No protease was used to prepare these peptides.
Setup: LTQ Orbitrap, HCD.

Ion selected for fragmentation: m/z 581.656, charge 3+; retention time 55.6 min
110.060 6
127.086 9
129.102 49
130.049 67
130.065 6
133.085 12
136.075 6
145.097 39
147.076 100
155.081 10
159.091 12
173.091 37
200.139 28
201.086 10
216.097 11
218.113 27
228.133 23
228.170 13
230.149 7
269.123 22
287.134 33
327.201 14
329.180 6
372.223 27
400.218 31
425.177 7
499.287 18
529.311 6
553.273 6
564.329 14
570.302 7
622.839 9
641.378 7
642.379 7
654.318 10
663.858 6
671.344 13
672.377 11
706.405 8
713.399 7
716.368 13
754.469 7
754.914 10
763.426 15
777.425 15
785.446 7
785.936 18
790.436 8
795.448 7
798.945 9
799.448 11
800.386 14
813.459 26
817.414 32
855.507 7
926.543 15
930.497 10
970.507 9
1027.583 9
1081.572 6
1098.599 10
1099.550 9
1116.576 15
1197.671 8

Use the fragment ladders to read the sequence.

The 3+ precursor at m/z 581.656 corresponds to a neutral mass of 1741.946 Da.

y series, C-terminal end first, starting from the mass of water plus a proton (19.018):
y1 147.076: +128.058 = Q
y2 218.113: +71.037 = A
y(n) 716.368: +498.255 = an unread stretch
y(n) 817.414: +101.046 = T
y(n) 930.497: +113.083 = L/I
y(n) 1116.576: +186.079 = W
Gap between the last y ion and the whole peptide (MH+): 626.38 = an unread stretch

b series, N-terminal end first, starting from the mass of a proton (1.007):
b2 173.091: +172.084 = perhaps A + T (order unknown)
b3 287.134: +114.043 = N
b4 400.218: +113.084 = L/I
b5 499.287: +99.069 = V
b7 813.459: +314.172 = perhaps K + W (order unknown)
b8 926.543: +113.084 = L/I
b9 1027.583: +101.040 = T

Joining the ladders at b 499.287 and y 1116.576: 128.10 = K

What the steps support is [172.084]NLVKWLT[498.255]AQ; they leave the rest open. L = Leu or Ile.

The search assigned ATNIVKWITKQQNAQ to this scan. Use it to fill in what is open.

172.084 Da is AT, whose residues add up to 172.085.
498.255 Da is KQQN, whose residues add up to 498.255.
The whole peptide comes to 1741.948 Da, against 1741.946 measured.

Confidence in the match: very strong
Identified fragments: {"y1": 147.08, "y1-NH3": 130.05, "a2": 145.10, "b2": 173.09, "b3": 287.13, "y7": 817.41, "b4": 400.22, "internal NI-CO": 200.14, "y2": 218.11, "a4": 372.22, "b7": 813.46, "internal NI": 228.13, "b3-H2O": 269.12, "b5": 499.29, "y13^2": 785.94, "y9": 1116.58, "b8": 926.54, "b13^2": 763.43, "y13-NH3^2": 777.43, "y7-NH3": 800.39, "internal NIV": 327.20, "internal VK": 228.17, "y6": 716.37, "imm. W": 159.09, "b14^2 M+1": 799.45, "y11^2": 672.38, "internal TN": 216.10, "y8": 930.50, "b2-H2O": 155.08, "b13-NH3^2": 754.91, "y2-NH3": 201.09, "y9-NH3": 1099.55, "b14^2": 798.95, "b9": 1027.58, "y10^2": 622.84, "b14-NH3^2": 790.44, "b12^2": 706.41, "internal TK": 230.15, "b11^2": 642.38, "b7-H2O": 795.45, "internal TNI": 329.18, "y11-NH3^2": 663.86, "internal KWIT": 529.31}